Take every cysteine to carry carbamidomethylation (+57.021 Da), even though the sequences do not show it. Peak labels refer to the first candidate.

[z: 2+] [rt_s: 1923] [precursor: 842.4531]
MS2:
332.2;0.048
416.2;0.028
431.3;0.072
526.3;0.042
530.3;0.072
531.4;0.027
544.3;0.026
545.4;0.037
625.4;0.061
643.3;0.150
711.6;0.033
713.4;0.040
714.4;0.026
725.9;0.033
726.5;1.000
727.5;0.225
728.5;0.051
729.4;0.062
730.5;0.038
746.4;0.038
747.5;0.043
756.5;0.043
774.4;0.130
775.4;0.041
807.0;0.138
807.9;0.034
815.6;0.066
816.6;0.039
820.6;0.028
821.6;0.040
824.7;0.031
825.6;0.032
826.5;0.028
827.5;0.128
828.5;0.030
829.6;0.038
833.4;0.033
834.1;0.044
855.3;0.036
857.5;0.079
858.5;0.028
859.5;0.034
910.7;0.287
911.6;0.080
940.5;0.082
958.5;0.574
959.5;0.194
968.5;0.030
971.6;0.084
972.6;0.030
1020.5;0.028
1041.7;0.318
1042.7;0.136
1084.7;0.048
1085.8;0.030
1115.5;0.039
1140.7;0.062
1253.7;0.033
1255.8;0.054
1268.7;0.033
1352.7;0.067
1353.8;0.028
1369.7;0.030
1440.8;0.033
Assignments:
  332.2 y3
  431.3 y4
  530.3 y5
  726.5 y7
  910.7 y9
  1041.7 y10
  1140.7 y11
  1255.8 y12
  544.3 b5
  643.3 b6
  774.4 b7
  958.5 b9
  1253.7 b12
  1352.7 b13
  821.6 y8-H2O
  526.3 b5-H2O
  625.4 b6-H2O
  756.5 b7-H2O
  827.5 b8-H2O
  940.5 b9-H2O
  746.4 a7
  531.4 y5 M+1
  727.5 y7 M+1
  775.4 b7 M+1
  828.5 b8-H2O M+1
  911.6 y9 M+1
  959.5 b9 M+1
  1042.7 y10 M+1
  1353.8 b13 M+1
Assignment: EVAEDVMAIPVVVGQK
Probability: 99%
Also possible: none close
PTMs: none | Molecular formula: C74H126N18O24S | Mass error: +0.2 ppm | Matched intensity: 74% | Bond coverage: 8 of 15 | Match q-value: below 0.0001 | From protein: Proline--tRNA ligase (proS, A0AAC9W351) | Protein positions: 189-204 | Taxon: Eubacterium limosum | Precursor neutral mass: 1682.892 Da | Residues whose order the peaks leave open: E1-E4, A8-I9, P10-V11, G14-K16

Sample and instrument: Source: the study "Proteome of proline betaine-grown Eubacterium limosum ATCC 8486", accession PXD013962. Sample origin: Eubacterium limosum. Protein cleavage by trypsin. The experiment used Orbitrap Fusion as its mass spectrometer. Fragment tolerance: 0.5 m/z.